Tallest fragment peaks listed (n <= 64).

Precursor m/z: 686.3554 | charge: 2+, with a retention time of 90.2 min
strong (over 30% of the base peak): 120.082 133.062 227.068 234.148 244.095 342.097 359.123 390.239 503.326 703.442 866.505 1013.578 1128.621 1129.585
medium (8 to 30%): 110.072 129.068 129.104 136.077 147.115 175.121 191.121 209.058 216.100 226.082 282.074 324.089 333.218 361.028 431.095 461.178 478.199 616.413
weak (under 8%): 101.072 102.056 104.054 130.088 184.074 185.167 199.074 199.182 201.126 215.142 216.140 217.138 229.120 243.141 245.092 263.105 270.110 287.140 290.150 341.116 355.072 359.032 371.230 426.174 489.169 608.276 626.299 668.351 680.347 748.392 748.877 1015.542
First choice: DQDFYSLLGVSK - near certain
Elemental formula: C62H94N14O21
Calculated monoisotopic mass: 1370.6718 Da
Precursor error: +17.8 ppm
Intensity explained: 67%
Cleavages seen: 10 of 11
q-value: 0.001
Protein match: DnaJ homolog subfamily C member 10 (DNAJC10, Q8IXB1)
Residues: 33-44
Species: Homo sapiens
Measured neutral mass: 1370.696 Da
Termini: one end was not made by the enzyme
Residues whose order the peaks leave open: D1-Q2
Ions assigned:
101.072 imm Q
120.082 imm F
129.104 y1-H2O
130.088 y1-NH3
136.077 imm Y
147.115 y1
201.126 int. SL
216.100 a2
216.140 y2-H2O
226.082 b2-H2O
227.068 b2-NH3
234.148 y2
244.095 b2
263.105 int. DF
333.218 y3
341.116 b3-H2O
342.097 b3-NH3
359.123 b3
390.239 y4
489.169 b4-NH3
503.326 y5
616.413 y6
703.442 y7
866.505 y8
1013.578 y9
1128.621 y10

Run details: In terms of species, the sample is from Homo sapiens. Sample conditions: strain: HK-2; material: cells; treatment: sodium oxalate. Enzyme used for proteolysis: trypsin. MS instrument: Q Exactive | fragmentation: HCD.